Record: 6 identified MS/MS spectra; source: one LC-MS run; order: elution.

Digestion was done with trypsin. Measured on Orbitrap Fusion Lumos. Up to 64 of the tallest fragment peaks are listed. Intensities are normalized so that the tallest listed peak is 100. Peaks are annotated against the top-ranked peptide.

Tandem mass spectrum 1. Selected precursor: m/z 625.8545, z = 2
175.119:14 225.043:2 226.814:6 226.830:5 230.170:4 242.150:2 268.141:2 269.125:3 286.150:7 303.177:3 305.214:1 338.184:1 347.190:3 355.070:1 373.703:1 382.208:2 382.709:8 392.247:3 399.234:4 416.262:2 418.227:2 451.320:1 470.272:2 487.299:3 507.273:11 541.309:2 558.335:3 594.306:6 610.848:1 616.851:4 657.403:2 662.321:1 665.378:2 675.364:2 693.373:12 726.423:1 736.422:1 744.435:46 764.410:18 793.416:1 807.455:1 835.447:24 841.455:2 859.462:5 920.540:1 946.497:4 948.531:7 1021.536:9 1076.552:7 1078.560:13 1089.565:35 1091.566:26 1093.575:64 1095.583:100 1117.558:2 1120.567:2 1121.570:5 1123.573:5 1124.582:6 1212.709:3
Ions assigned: 175.119 y1, 242.150 internal-VAA, 286.150 y2-NH3, 303.177 y2, 305.214 intact tag, 392.247 b1, 399.234 y3-NH3, 416.262 y3, 470.272 y4-NH3, 487.299 y4, 507.273 b2, 541.309 y5-NH3, 558.335 y5, 594.306 b3, 616.851 precursor-H2O(2+), 657.403 y6, 665.378 a4, 675.364 b4-H2O, 693.373 b4, 726.423 y7-H2O, 744.435 y7, 764.410 b5, 807.455 a6, 835.447 b6, 841.455 y8-H2O, 859.462 y8, 920.540 a7, 948.531 b7
Peptide: [+304.2071]-SDSVAALQR
Conf.: 99%
Calculated mass: 1249.6951 Da; Share of listed intensity explained: 37%; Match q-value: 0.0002

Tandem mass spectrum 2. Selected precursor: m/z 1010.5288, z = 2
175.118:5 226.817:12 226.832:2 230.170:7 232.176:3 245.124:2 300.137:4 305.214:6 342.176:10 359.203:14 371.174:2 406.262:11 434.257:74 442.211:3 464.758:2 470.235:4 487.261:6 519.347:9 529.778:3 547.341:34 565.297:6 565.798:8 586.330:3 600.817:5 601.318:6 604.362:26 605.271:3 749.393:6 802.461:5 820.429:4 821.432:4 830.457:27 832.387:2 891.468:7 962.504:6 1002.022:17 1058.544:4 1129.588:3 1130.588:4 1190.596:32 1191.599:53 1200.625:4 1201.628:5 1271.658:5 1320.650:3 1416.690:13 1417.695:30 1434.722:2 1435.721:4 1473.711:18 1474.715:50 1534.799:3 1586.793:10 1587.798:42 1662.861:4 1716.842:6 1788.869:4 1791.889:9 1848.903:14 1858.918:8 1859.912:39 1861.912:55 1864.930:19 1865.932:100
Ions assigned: 175.118 y1, 245.124 y2-NH3, 300.137 internal-PMA, 305.214 intact tag, 342.176 y3-NH3, 359.203 y3, 371.174 internal-PMAA, 406.262 a1, 434.257 b1, 442.211 internal-PMAAA, 470.235 y4-NH3, 487.261 y4, 519.347 a2, 547.341 b2, 586.330 y5, 604.362 b3, 605.271 internal-PMAAAY, 749.393 y6, 802.461 a5, 820.429 y7, 821.432 y7 M+1, 830.457 b5, 891.468 y8, 962.504 y9, 1002.022 precursor-NH3(2+), 1058.544 b7, 1129.588 b8, 1130.588 b8 M+1, 1190.596 y11, 1200.625 b9, 1201.628 b9 M+1, 1271.658 b10, 1416.690 y13, 1434.722 b11, 1473.711 y14, 1586.793 y15
Peptide: [+304.2071]-ELGPEPMAAAYVQPSR
Conf.: 99%
Calculated mass: 2019.0420 Da; Share of listed intensity explained: 44%; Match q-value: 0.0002

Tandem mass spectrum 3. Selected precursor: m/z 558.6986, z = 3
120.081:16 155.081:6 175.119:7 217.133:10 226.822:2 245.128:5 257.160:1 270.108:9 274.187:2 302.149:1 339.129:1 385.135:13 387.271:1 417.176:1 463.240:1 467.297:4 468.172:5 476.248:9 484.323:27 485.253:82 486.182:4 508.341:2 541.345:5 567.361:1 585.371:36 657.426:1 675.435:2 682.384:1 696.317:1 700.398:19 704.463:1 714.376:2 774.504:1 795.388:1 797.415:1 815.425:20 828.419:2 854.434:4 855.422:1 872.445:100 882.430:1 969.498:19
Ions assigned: 508.341 y2, 657.426 b4-H2O, 675.435 b4, 704.463 y4, 774.504 b5
Peptide: [+304.2071]-GILSVPVPVGK[+304.2071]
Conf.: 90%
Calculated mass: 1673.0737 Da; Share of listed intensity explained: 2%; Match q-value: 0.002

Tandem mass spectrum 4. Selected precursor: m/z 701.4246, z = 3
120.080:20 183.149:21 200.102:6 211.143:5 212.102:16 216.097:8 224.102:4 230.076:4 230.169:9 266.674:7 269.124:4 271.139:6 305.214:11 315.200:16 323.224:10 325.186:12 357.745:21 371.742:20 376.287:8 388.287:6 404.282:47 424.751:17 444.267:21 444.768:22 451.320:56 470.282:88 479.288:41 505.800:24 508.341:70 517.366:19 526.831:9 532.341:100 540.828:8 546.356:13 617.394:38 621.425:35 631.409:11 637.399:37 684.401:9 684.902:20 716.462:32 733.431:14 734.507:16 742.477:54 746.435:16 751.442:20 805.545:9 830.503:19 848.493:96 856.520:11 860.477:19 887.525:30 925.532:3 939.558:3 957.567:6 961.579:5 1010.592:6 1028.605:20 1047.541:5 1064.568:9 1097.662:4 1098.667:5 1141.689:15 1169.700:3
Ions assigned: 305.214 intact tag, 325.186 internal-PIN, 376.287 a1, 404.282 b1, 424.751 y4(2+), 451.320 y1, 532.341 b2, 637.399 y2, 733.431 y3-H2O, 742.477 b4, 751.442 y3, 848.493 y4, 856.520 b5, 939.558 b6-H2O, 957.567 b6, 961.579 y5, 1010.592 b7-H2O, 1028.605 b7, 1141.689 b8
Peptide: [+304.2071]-VQPINTALIPNWK[+304.2071]
Conf.: 99%
Calculated mass: 2101.2545 Da; Share of listed intensity explained: 41%; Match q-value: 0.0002
Likely co-fragmented peptide: [+304.2071]-AVAAVNGPIAQALIGK[+304.2071] (3+), giving 508.341 y2, 546.356 b3, 617.394 b4, 621.425 y3, 716.462 b5, 734.507 y4, 805.545 y5, 830.503 b6, 887.525 b7, 1097.662 b9

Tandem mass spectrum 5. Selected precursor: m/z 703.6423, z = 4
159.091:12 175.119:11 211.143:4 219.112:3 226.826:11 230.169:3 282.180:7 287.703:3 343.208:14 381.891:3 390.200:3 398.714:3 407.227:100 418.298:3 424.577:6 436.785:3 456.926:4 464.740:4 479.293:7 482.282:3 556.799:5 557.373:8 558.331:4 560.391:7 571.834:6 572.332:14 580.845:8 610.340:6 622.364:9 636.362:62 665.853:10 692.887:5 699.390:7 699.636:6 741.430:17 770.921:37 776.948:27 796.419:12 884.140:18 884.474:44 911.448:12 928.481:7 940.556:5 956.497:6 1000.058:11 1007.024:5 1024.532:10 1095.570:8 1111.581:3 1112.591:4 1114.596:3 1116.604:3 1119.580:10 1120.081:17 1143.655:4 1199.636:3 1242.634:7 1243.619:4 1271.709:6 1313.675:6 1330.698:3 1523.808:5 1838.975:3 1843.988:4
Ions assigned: 159.091 W immonium, 175.119 y1, 211.143 internal-PL, 219.112 internal-AF, 282.180 internal-PLA, 287.703 b2(2+), 343.208 y3, 398.714 y6-NH3(2+), 407.227 y6(2+), 418.298 b1, 464.740 y7(2+), 479.293 b6(2+), 482.282 y4-NH3, 556.799 y9(2+), 557.373 b2-NH3, 572.332 b7(2+), 610.340 y5-NH3, 636.362 b8(2+), 665.853 y11(2+), 699.390 precursor-NH3(4+), 699.636 precursor-NH3(4+) M+1, 741.430 b10(2+), 770.921 y13(2+), 776.948 b11(2+), 796.419 y6-NH3, 911.448 y7-NH3, 928.481 y7, 940.556 b6-NH3, 956.497 y16(2+), 1000.058 b15(2+), 1007.024 y17(2+), 1024.532 y8-NH3, 1095.570 y9-NH3, 1112.591 y9, 1119.580 y19(2+), 1120.081 y19(2+) M+1, 1143.655 b7, 1242.634 y10-NH3, 1271.709 b8, 1313.675 y11-NH3, 1330.698 y11, 1523.808 y13-NH3
Peptide: [+304.2071]-LRPQTGWQPLAFALDWQRPAR
Conf.: 99%
Calculated mass: 2810.5417 Da; Share of listed intensity explained: 77%; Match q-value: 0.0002

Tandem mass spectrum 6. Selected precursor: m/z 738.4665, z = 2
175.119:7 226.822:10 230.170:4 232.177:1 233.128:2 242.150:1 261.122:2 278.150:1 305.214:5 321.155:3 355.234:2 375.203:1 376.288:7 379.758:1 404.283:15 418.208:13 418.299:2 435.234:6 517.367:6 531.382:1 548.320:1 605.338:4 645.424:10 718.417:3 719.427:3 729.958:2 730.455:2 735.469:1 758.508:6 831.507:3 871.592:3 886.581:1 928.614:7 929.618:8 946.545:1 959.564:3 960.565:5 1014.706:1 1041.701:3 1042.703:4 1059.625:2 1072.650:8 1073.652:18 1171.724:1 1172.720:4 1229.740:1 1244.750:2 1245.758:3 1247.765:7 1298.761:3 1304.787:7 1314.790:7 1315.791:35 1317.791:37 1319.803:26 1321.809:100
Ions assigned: 175.119 y1, 305.214 intact tag, 321.155 y2-NH3, 355.234 internal-LQL, 376.288 a1, 404.283 b1, 418.208 y3-NH3, 435.234 y3, 517.367 b2, 548.320 y4, 605.338 y5, 645.424 b3, 718.417 y6, 729.958 precursor-NH3(2+), 730.455 precursor-NH3(2+) M+1, 758.508 b4, 831.507 y7, 871.592 b5, 928.614 b6, 929.618 b6 M+1, 959.564 y8, 1041.701 b7, 1042.703 b7 M+1, 1072.650 y9
Peptide: [+304.2071]-VLQLLGLPYR
Conf.: 99%
Calculated mass: 1474.9196 Da; Share of listed intensity explained: 31%; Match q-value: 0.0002